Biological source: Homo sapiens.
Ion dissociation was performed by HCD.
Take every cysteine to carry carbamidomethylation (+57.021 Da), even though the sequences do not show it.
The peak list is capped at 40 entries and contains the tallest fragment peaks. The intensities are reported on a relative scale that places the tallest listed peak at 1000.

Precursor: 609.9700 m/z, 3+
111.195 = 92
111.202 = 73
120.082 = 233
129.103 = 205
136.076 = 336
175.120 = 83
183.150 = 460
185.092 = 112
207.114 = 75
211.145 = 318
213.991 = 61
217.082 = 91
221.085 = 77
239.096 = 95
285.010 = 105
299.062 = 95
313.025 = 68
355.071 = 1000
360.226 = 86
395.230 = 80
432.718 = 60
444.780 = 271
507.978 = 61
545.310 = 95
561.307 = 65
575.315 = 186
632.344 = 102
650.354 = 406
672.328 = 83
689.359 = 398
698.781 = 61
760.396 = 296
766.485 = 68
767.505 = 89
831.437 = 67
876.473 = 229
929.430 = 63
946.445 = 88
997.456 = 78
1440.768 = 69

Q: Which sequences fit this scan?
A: PLPSPSAMTDAANSQAAAK
Est. probability: 99%
Competing matches: -

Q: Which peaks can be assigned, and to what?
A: 360.226 is y4, 575.315 is y6, 689.359 is y7, 760.396 is y8, 831.437 is y9, 946.445 is y10, 211.145 is b2, 395.230 is b4, 650.354 is b7, 997.456 is b10, 129.103 is y1-H2O, 672.328 is y7-NH3, 929.430 is y10-NH3, 561.307 is b6-H2O, 632.344 is b7-H2O, 183.150 is a2, 185.092 is internal-PS, 217.082 is internal-TD

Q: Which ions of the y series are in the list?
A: y4, y6, y7, y8, y9 and y10.

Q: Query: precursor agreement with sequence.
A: The mass error is +2.7 ppm, as the calculated m/z is 609.9684.

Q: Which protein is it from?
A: Transcriptional repressor p66-beta (GATAD2B, Q8WXI9), residues 335 to 353.

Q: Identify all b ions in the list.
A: b2, b4, b7 and b10.